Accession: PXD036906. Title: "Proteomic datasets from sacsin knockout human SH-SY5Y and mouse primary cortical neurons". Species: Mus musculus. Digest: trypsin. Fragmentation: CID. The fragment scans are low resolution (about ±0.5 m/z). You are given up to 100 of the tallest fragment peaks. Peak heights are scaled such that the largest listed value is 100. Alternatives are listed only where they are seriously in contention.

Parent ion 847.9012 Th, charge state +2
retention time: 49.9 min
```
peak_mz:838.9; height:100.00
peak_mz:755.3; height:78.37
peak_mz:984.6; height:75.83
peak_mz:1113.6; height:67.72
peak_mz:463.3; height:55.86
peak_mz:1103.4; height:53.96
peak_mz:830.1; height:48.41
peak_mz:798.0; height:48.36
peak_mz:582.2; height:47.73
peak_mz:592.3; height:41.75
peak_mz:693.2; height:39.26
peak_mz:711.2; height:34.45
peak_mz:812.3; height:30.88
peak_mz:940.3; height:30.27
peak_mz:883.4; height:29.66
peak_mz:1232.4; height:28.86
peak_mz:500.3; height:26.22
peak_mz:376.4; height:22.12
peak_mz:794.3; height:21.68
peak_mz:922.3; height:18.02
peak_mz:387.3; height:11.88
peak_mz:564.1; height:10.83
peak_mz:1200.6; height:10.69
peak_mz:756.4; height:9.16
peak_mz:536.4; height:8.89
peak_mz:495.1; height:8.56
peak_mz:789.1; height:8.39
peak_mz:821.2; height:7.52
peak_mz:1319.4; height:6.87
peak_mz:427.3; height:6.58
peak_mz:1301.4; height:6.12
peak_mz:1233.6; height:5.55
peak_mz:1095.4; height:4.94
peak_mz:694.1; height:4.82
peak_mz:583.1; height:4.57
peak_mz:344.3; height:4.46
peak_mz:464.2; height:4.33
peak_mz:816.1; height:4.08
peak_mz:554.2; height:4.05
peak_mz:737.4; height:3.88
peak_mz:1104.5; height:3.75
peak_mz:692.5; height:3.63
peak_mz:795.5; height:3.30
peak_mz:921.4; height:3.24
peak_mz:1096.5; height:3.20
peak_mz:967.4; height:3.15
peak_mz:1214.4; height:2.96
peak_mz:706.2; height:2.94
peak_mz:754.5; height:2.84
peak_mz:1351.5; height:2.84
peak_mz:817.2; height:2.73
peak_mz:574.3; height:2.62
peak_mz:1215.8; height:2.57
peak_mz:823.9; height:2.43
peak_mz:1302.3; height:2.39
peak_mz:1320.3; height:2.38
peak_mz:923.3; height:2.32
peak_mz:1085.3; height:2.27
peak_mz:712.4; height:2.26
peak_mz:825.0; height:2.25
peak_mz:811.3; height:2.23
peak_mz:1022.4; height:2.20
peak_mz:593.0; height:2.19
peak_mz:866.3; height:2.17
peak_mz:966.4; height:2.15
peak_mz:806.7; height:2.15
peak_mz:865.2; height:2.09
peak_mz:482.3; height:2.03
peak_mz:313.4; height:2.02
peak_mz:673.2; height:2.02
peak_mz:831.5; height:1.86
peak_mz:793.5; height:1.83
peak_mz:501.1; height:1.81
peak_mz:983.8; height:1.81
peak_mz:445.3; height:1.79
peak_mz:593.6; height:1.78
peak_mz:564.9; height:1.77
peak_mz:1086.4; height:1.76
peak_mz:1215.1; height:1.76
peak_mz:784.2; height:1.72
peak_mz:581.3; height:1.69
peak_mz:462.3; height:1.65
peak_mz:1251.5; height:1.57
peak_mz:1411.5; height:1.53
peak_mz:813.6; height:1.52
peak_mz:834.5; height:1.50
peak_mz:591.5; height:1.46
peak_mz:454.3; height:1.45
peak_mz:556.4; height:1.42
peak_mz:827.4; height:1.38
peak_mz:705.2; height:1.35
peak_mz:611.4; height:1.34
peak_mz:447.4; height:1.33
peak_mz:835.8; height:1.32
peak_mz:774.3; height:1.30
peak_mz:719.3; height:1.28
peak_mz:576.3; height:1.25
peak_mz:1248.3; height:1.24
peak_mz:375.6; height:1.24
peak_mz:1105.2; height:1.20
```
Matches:
#1 [+229.1629]-NC[+47.9847]SETQYESK[+229.1629] [highly likely]
Formula: C63[13C]8H113N15[15N]2O28S; Explained intensity: 76%; Bonds covered: 9 of 9; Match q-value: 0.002; Protein: 14-3-3 protein gamma (Ywhag, P61982); Precursor neutral mass: 1693.788 Da; Order taken from the database: none
Peaks accounted for:
b1: 344.3
y1: 376.4
y2: 463.3
y2+i: 464.2
b2: 495.1
a3: 554.2
b3-18: 564.1
b3-18+i: 564.9
y3-18: 574.3
b3: 582.2
b3+i: 583.1
y3: 592.3
b4-18: 693.2
b4: 711.2
b4+i: 712.4
y4-18: 737.4
y4: 755.3
y4+i: 756.4
b5-18: 794.3
b5-18+i: 795.5
b5: 812.3
precursor-18^2: 838.9
y5: 883.4
b6-18: 922.3
b6: 940.3
y6-17: 967.4
y6: 984.6
b7-18: 1085.3
b7: 1103.4
b7+i: 1104.5
y7: 1113.6
y8: 1200.6
b8-18: 1214.4
b8: 1232.4
b9-18: 1301.4
b9-18+i: 1302.3
b9: 1319.4
b9+i: 1320.3
y9: 1351.5